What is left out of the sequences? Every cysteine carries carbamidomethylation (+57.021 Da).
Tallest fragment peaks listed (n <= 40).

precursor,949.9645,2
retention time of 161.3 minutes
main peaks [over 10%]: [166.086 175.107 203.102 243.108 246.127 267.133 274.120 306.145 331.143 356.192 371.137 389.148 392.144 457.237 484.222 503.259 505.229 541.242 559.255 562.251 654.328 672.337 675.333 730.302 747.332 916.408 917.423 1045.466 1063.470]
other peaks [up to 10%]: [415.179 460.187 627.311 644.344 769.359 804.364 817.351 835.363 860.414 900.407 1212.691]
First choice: EVCLGIDEFINQITTF, 90%
Mods: only the fixed ones | Calculated monoisotopic mass: 1897.9132 Da | Mass error: +0.7 ppm | Bond coverage: 7 of 15 | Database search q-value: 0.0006 | Neutral mass: 1897.914 Da | Termini: one end was not made by the enzyme | Residues whose order the peaks leave open: E1-C3, L4-G5, D7-E8, I10-T14
Fragment assignments:
m/z 166.09: y1
m/z 175.11: TT-CO internal
m/z 203.10: TT internal
m/z 243.11: NQ internal
m/z 246.13: CL-CO internal
m/z 267.13: y2
m/z 274.12: CL internal
m/z 331.14: CLG internal
m/z 356.19: INQ internal
m/z 371.14: b3-H2O
m/z 389.15: b3
m/z 392.14: DEF internal
m/z 415.18: GIDE internal
m/z 457.24: NQIT internal
m/z 484.22: b4-H2O
m/z 503.26: FINQ internal
m/z 505.23: IDEF internal
m/z 541.24: b5-H2O
m/z 559.26: b5
m/z 644.34: a6
m/z 654.33: b6-H2O
m/z 672.34: b6
m/z 769.36: b7-H2O
m/z 916.41: b8
m/z 1045.47: b9-H2O
m/z 1063.47: b9

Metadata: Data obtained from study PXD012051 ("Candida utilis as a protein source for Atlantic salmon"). The sample was taken from Salmo salar. Digestion enzyme: trypsin. The instrument used was Q Exactive.